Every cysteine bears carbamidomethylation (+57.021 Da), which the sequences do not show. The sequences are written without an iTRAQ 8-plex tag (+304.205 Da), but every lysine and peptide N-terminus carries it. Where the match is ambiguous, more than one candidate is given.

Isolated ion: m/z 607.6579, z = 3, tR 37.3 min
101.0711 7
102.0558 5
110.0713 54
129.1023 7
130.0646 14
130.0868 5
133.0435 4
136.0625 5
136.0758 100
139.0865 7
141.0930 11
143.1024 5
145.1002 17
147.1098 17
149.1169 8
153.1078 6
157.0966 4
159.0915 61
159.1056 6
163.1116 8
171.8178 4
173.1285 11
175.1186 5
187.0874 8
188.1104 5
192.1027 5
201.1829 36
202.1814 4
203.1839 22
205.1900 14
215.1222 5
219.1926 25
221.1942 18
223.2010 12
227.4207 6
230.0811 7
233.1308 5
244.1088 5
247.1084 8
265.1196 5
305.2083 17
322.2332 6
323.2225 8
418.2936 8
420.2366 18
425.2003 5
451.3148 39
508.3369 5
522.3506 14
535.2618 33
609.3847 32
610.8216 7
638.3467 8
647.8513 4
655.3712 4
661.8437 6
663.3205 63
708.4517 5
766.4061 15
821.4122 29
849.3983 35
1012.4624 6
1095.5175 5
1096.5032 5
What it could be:
- DDAGWYTVSAK - 99%
Modified residues: only the fixed ones
Molecular formula: C68[13C]14H125N19[15N]2O25
Calculated mass: 1819.9566 Da
Mass error: -2.6 ppm
Cleavages seen: 9 of 10
Protein: Palladin (PALLD, A0A452G6Q2)
Position in protein: 1263-1273
Taxon: Capra hircus
Neutral mass: 1819.952 Da
Order not fixed by the main ion series: A3-G4
Ions assigned:
136.0758	immonium Y
159.0915	immonium W
244.1088	internal GW
305.2083	intact tag
420.2366	b1
451.3148	y1
522.3506	y2
535.2618	b2
609.3847	y3
663.3205	b4
708.4517	y4
849.3983	b5
1012.4624	b6

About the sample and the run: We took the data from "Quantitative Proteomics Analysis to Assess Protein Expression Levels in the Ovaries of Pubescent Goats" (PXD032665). Origin (species): Capra hircus. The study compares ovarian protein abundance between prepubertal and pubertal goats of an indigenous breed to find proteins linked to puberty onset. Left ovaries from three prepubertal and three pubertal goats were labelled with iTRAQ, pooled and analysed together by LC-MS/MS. Experimental condition: strain: Anhui white goat; material: ovary; itraq mix: prepubertal and pubertal ovaries. Enzyme: trypsin. The experiment used Q Exactive HF as its mass spectrometer.